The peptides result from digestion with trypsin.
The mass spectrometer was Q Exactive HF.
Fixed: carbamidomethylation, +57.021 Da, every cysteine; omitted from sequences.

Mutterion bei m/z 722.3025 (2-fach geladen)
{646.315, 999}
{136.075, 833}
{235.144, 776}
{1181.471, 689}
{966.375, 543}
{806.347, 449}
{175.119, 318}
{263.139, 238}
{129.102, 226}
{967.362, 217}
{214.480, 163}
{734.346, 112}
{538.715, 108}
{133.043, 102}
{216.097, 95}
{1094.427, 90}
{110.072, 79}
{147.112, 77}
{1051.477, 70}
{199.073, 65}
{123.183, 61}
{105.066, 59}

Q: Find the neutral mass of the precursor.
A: Mass (neutral) 1442.590 Da, computed as (m/z − 1.00728) × 2.

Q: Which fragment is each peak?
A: {"175.12": "y1 +R", "646.32": "y6", "806.35": "y7 +C", "966.38": "y8 +C", "1094.43": "y9 +Q", "1181.47": "y10 +S", "263.14": "b2 +VY", "538.72": "y9-18^2", "235.14": "a2", "216.10": "internal SQ", "133.04": "Imm-C(cam)", "136.08": "Imm-Y"}

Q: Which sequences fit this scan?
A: VYSQCCPGSTER
Confidence: 99%
Competing matches: nothing close

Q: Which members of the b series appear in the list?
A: b2.